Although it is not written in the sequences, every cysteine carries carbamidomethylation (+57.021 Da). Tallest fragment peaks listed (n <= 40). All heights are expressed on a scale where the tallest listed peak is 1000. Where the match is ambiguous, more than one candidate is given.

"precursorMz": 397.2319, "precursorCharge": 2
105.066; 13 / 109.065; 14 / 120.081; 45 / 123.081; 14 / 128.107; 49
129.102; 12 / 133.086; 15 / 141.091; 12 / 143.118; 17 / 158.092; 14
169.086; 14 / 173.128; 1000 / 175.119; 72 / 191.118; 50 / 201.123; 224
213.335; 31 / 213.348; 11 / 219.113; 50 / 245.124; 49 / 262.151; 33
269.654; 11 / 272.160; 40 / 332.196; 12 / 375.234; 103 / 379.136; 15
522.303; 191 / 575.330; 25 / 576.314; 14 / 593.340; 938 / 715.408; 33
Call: SIAFISR (confidence 98%)
Backbone bonds with an ion: 5 of 6
Taxon: Homo sapiens
Precursor neutral mass: 792.449 Da
Specificity: one end was not made by the enzyme
Order not shown by the fragments: S1-I2
Peak annotations: y1 = 175.119, y2 = 262.151, y3 = 375.234, y4 = 522.303, y5 = 593.340, b2 = 201.123, b3 = 272.160, y1-NH3 = 158.092, y2-NH3 = 245.124, y5-H2O = 575.330, y5-NH3 = 576.314, a2 = 173.128, int(AF-CO) = 191.118, int(AF) = 219.113, int(IAF) = 332.196, F immonium = 120.081

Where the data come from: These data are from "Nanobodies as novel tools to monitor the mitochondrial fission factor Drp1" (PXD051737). Species of origin: Homo sapiens. Recorded for this sample: strain: U2OS; material: cell lysate pull-down (bound fraction); extract: nanotrap immunoprecipitation. Proteolytic enzyme: trypsin. The instrument in this experiment was Q Exactive HF. Processing: isotope clusters collapsed and converted to charge 1; other peaks left as measured.